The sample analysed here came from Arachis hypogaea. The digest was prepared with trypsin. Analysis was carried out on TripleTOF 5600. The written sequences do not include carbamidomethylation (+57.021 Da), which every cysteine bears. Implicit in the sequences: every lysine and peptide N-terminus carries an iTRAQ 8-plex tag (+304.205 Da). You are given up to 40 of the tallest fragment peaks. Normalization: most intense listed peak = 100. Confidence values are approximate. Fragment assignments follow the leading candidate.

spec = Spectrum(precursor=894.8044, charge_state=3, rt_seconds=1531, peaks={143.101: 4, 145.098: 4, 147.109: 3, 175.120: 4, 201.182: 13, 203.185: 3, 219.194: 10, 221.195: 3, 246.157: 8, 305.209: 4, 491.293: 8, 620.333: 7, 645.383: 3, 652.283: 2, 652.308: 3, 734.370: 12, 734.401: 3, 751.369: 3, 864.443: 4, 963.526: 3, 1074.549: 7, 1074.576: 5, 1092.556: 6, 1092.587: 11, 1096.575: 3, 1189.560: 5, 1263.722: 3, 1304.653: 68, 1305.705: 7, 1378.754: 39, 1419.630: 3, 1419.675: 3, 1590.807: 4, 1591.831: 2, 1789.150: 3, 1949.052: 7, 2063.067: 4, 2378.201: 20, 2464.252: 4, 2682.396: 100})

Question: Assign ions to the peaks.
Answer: y1 (175.120); y2 (246.157); y5 (652.308); y6 (751.369); y7 (864.443); y8 (963.526); y9 (1092.556); y11 (1304.653); y12 (1419.675); y14 (1949.052); y15 (2063.067); y16 2+ (1096.575); b1 (491.293); b2 (620.333); b3 (734.370); b5 (1263.722); b6 (1378.754); b8 (1590.807); y9-H2O (1074.549); p (2682.396); int. PKD (645.383)

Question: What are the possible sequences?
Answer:
  WENPKDPDEVLVNYEAR (prob. 99%)

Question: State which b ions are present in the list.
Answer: b1, b2, b3, b5, b6 and b8.

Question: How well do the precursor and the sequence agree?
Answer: +0.1 ppm, based on a calculated m/z of 894.8043.

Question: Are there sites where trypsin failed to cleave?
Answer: Count: 1. Location: after K5.

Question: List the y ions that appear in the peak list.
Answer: y1, y2, y5, y6, y7, y8, y9, y11, y12, y14, y15 and y16.